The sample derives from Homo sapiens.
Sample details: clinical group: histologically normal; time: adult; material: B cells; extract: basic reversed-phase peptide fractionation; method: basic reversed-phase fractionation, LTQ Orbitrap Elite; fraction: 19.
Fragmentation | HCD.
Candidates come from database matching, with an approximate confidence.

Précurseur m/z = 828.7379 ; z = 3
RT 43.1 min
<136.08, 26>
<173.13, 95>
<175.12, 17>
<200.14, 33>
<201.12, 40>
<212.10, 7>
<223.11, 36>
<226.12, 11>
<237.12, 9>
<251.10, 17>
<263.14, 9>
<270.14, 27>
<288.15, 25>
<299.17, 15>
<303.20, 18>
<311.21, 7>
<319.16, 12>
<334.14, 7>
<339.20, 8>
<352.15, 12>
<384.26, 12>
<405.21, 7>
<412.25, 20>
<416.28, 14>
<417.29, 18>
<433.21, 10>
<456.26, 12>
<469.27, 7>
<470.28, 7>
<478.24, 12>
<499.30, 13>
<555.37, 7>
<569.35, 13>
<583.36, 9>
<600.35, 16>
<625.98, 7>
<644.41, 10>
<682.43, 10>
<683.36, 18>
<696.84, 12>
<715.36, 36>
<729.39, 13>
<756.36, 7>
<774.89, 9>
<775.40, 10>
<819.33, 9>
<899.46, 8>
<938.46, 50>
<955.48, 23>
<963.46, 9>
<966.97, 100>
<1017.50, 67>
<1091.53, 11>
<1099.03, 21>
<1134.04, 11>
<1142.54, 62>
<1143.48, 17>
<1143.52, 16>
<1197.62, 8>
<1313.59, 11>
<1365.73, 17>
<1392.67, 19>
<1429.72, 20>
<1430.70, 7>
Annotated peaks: [(966.97, "y17++"), (173.13, "a2+"), (1017.50, "y18++"), (1142.54, "y20++"), (938.46, "y16++"), (201.12, "b2+"), (223.11, "internal SY-CO"), (270.14, "b3-H2O+"), (136.08, "imm(Y)"), (288.15, "b3+"), (955.48, "y8+"), (1099.03, "y19++"), (1392.67, "y12+"), (175.12, "y1+"), (251.10, "internal SY"), (600.35, "y5+"), (499.30, "y4+"), (729.39, "y6+"), (696.84, "y12++"), (478.24, "y8++"), (352.15, "internal SYT"), (1091.53, "b20++"), (1134.04, "y20-NH3++"), (775.40, "y13++ 13C"), (433.21, "b4-H2O+"), (774.89, "y13++"), (334.14, "internal SYT-H2O"), (756.36, "b14-H2O++"), (212.10, "internal PN")]
Top candidate: SISYTGPTERPPNEPEETPVQR (prob. 99%)
Modified residues: none
Elemental formula: C106H166N30O39
Theoretical neutral mass: 2483.1928 Da
Share of listed intensity explained: 63%
Source protein: Acylglycerol kinase, mitochondrial (AGK, Q53H12)
Protein positions: 251-272
Organism: Homo sapiens
Residues the ladder does not order: S1-I2, P7-E9, P11-E14, P15-E16, P19-V20